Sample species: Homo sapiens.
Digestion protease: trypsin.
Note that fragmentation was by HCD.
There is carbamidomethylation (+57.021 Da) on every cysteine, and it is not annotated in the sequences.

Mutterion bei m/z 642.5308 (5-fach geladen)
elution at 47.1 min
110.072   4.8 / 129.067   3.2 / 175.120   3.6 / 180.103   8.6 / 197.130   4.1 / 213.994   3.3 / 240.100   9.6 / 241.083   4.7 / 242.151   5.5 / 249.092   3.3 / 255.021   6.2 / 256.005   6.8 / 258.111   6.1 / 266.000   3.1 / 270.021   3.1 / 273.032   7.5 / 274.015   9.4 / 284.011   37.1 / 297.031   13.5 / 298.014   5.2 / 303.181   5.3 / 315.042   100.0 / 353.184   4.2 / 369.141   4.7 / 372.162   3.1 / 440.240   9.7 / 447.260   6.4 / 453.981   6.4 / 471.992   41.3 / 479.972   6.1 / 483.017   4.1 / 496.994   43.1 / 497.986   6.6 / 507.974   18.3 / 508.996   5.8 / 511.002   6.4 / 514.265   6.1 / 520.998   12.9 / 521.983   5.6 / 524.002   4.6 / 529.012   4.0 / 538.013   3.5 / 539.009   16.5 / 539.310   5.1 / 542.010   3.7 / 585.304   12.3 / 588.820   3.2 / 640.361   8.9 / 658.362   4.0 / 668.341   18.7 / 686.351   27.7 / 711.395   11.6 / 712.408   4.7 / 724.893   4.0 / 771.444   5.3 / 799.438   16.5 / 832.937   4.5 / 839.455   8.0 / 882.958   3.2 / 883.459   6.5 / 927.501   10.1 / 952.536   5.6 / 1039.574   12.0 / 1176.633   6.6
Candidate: DREIATLQEQLM(+15.99)TSEATVHSLQATVHQR - 99%
Theoretical neutral mass: 3207.5942 Da
Bonds covered: 16 of 27
Source protein: Vimentin-type intermediate filament-associated coiled-coil protein (VMAC, Q2NL98)
Organism: Homo sapiens
Neutral mass: 3207.618 Da
Labelled peaks: b6 (686.35), b6-18 (668.34), b7 (799.44), b5 (585.30), y9 (1039.57), y6 (711.40), b8 (927.50), y3 (440.24), y5 (640.36), y7 (839.46), y10 (1176.63), y16^2+ isotope (883.46), b4 (514.27), y8 (952.54), y2 (303.18), a7 (771.44), y4 (539.31), Imm-H (110.07), a6 (658.36), y1 (175.12), y16^2+ (882.96), y10^2+ (588.82)